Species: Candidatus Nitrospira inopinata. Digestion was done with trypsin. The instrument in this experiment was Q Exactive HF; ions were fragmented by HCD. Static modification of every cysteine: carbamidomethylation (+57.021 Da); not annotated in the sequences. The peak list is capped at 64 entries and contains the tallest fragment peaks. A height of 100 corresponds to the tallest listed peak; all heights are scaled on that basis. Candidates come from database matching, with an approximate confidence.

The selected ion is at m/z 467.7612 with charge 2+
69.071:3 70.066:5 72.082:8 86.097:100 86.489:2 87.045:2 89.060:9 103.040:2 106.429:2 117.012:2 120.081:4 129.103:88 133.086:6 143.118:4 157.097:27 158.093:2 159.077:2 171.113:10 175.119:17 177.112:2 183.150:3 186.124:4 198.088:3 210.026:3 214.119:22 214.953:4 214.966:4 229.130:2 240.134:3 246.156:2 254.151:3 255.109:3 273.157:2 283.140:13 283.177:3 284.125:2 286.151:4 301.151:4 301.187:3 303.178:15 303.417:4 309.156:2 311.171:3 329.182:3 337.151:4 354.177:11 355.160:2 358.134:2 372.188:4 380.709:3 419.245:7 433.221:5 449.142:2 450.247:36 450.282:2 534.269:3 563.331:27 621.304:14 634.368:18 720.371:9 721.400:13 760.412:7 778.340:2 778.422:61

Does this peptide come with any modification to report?
Yes. What should be reported: carbamylation on the N-terminus.

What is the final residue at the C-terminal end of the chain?
Arginine, written R.

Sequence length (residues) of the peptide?
Its length is 9 residues.

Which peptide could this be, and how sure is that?
#1 [+43.0058]-IGSAIFGAR (0.85)
#2 another sequence or form (0.15)

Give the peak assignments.
86.097	imm(L/I)
120.081	imm(F)
129.103	a(1)
157.097	b(1)
158.093	y(1)-NH3
159.077	int(SA)
175.119	y(1)
186.124	a(2)
214.119	b(2)
229.130	y(2)-NH3
246.156	y(2)
273.157	a(3)
283.140	b(3)-H2O
286.151	y(3)-NH3
301.151	b(3)
303.178	y(3)
329.182	int(GSAI)
354.177	b(4)-H2O
372.188	b(4)
380.709	y(8)-H2O++
433.221	y(4)-NH3
450.247	y(4)
563.331	y(5)
634.368	y(6)
721.400	y(7)
778.422	y(8)

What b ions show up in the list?
b1, b2, b3 and b4.

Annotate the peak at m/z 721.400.
The peak at m/z 721.400 is the ion y(7), which here means the last 7 residues (SAIFGAR), charge 1+.

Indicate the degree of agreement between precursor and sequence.
The calculated value is m/z 467.7589, and the resulting error is +5.0 ppm.

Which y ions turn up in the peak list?
y1, y2, y3, y4, y5, y6, y7 and y8.